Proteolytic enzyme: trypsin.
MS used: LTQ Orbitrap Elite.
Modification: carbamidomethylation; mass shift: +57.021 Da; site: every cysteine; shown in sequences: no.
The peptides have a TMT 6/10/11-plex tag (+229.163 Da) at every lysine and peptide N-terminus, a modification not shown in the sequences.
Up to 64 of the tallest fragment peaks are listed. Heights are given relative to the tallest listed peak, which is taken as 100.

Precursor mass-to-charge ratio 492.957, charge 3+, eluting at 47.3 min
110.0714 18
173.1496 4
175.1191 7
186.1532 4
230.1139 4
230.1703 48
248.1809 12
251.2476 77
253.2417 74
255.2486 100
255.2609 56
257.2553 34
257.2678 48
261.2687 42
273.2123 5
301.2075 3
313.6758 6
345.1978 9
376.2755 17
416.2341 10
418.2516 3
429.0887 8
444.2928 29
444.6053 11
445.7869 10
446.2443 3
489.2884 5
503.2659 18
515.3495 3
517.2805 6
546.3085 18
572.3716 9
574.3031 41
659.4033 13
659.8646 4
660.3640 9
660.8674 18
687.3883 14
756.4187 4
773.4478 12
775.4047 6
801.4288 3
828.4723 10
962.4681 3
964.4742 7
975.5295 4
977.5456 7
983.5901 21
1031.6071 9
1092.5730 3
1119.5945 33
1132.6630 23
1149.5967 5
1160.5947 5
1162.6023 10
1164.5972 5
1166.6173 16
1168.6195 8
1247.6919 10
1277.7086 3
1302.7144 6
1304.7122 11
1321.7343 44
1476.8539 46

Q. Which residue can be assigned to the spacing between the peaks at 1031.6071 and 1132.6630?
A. Subtraction gives 101.0559, which matches the residue mass of threonine (T) (101.0477).

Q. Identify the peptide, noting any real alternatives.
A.
- DTGALNSGRK (confidence 99%)

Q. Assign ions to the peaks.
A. cleaved tag = 230.1703, precursor = 1476.8539, b4 = 574.3031, y9 = 1132.6630, b3 = 503.2659, a4 = 546.3085, y1 = 376.2755, b5 = 687.3883, y4-NH3 = 659.4033, y5-NH3 = 773.4478, y3-NH3 = 572.3716, b1 = 345.1978, y8 = 1031.6071, b2 = 446.2443, y2-NH3 = 515.3495, a2 = 418.2516, b6 = 801.4288

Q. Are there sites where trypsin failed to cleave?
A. Count: 1. Location: after R9.

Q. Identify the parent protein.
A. Dolichyl-diphosphooligosaccharide--protein glycosyltransferase subunit 1 (A0A3Q2GGC5), residues 501 to 510 (shared; other genes: 3).

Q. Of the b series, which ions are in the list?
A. b1, b2, b3, b4, b5 and b6.

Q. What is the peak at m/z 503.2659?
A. You are looking at b3 at m/z 503.2659, which corresponds to the first 3 residues (DTG), charge 1+.